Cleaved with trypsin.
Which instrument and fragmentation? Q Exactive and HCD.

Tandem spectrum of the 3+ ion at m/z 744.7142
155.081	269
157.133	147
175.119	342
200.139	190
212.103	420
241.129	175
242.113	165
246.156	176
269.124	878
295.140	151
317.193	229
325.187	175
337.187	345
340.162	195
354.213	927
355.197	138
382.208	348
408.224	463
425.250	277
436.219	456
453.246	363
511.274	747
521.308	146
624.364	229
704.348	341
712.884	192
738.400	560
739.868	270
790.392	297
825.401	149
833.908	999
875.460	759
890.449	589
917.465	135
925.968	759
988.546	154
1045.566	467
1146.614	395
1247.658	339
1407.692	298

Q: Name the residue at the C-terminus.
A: That is arginine (R).

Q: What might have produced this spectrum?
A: GPNIAISTAC(cam)TTGLHNIGHAAR (confidence 0.99)

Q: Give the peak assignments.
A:
b2 155.081
y1 175.119
PN internal 212.103
a3 241.129
y2 246.156
b3 269.124
y3 317.193
PNI internal 325.187
a4 354.213
b4 382.208
a5 425.250
b5-NH3 436.219
b5 453.246
y5 511.274
y13++ 704.348
y7 738.400
y14++ 739.868
y15++ 790.392
y16-NH3++ 825.401
y16++ 833.908
y8 875.460
y17++ 890.449
y18++ 925.968
y9 988.546
y10 1045.566
y11 1146.614
y12 1247.658
y13 1407.692